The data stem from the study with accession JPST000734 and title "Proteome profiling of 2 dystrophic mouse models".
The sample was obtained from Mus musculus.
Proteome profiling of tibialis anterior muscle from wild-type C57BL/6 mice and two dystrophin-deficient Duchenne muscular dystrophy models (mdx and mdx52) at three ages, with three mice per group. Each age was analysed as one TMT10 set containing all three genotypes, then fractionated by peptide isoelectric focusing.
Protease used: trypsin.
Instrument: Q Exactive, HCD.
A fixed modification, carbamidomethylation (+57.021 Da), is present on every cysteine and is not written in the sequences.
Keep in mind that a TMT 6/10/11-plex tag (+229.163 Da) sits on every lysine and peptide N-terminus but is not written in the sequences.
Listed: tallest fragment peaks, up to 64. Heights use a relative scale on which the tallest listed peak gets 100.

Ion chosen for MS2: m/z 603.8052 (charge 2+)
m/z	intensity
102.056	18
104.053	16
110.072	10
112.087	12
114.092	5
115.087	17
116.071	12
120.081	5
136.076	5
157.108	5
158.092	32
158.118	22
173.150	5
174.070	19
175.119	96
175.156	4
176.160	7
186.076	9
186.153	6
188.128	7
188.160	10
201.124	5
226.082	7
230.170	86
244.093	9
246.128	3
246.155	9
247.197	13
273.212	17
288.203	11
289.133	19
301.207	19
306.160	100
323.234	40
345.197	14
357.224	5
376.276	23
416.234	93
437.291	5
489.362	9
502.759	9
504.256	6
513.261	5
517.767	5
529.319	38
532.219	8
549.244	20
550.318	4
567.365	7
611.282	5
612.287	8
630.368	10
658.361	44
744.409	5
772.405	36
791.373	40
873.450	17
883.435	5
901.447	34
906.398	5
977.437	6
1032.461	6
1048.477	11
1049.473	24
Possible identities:
- ADLENEMR: almost certain
Mods: only the fixed ones
Precursor mass error: +3.7 ppm
Share of listed intensity explained: 68%
Bonds covered: 7 of 7
Neutral mass: 1205.596 Da
Order not shown by the fragments: none
Fragment matches: y1 175.119; y2 306.160; y4 549.244; y6 791.373; y7 906.398; b1 301.207; b2 416.234; b3 529.319; b4 658.361; b5 772.405; b6 901.447; y1-H2O 157.108; y1-NH3 158.092; y2-NH3 289.133; y4-NH3 532.219; b6-H2O 883.435; a1 273.212; a4 630.368; a5 744.409; a6 873.450; int(EN-H2O) 226.082; int(EN) 244.093; Imm-E 102.056; Imm-M 104.053; Imm-R-NH3 112.087; intact tag 230.170